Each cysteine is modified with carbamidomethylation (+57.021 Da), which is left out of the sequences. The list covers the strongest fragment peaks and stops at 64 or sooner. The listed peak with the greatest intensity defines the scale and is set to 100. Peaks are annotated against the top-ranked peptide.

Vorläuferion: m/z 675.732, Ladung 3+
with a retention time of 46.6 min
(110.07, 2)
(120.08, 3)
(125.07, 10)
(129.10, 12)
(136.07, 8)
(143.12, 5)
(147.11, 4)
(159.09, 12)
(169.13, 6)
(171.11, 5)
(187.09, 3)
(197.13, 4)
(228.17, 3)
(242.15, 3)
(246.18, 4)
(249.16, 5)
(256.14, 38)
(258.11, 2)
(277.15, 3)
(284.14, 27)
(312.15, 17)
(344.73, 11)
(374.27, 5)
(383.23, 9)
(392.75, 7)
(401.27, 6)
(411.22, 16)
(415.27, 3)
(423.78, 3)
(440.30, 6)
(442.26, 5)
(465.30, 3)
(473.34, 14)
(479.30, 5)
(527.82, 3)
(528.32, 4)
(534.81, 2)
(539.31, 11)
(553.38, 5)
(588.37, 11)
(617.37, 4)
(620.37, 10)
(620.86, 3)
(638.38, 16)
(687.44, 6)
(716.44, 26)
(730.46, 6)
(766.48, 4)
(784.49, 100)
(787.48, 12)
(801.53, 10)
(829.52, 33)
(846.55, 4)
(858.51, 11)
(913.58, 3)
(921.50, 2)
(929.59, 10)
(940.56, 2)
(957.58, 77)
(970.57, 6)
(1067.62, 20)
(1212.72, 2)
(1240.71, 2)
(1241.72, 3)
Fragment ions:
| m/z | ion |
|---|---|
| 147.11 | y1 +K |
| 246.18 | y2 +V |
| 374.27 | y3 +K |
| 473.34 | y4 +V |
| 588.37 | y5 +D |
| 687.44 | y6 +V |
| 784.49 | y7 +P |
| 392.75 | y7++ |
| 970.57 | y8 +W |
| 1067.62 | y9 +P |
| 171.11 | b2 +VA |
| 440.30 | b4 +IR |
| 553.38 | b5 +L |
| 716.44 | b6 +Y |
| 829.52 | b7 +L |
| 415.27 | b7++ |
| 957.58 | b8 +Q |
| 479.30 | b8++ |
| 527.82 | b9++ +P |
| 1240.71 | b10 +W |
| 620.86 | b10++ |
| 129.10 | y1-H2O |
| 228.17 | y2-H2O |
| 766.48 | y7-H2O |
| 940.56 | b8-NH3 |
| 143.12 | a2 |
| 801.53 | a7 |
| 929.59 | a8 |
| 1212.72 | a10 |
| 169.13 | int PV-CO |
| 197.13 | int PV |
| 242.15 | int LQ |
| 249.16 | int LY-CO |
| 256.14 | int PW-CO |
| 277.15 | int LY |
| 284.14 | int PW |
| 312.15 | int PVD |
| 411.22 | int PVDV |
| 442.26 | int VDVK |
| 539.31 | int PVDVK |
| 638.38 | int PVDVKV |
| 136.07 | Y immonium |
| 159.09 | W immonium |
| 528.32 | b9++ isotope |
| 1241.72 | b10 isotope |
ID: VAIRLYLQPWPVDVKVK with an M+1 precursor
Confidence in the match: 90%
Mods: none
Monoisotopic mass: 2023.1983 Da
Matched intensity: 84%
Protein: Ankyrin repeat and SOCS box protein 6 (ASB6, Q9NWX5)
Organism: Homo sapiens
Measured neutral mass: 2024.174 Da (M+1 peak)

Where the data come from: Derived from Homo sapiens. The sample was digested using trypsin. The fragments were produced by HCD.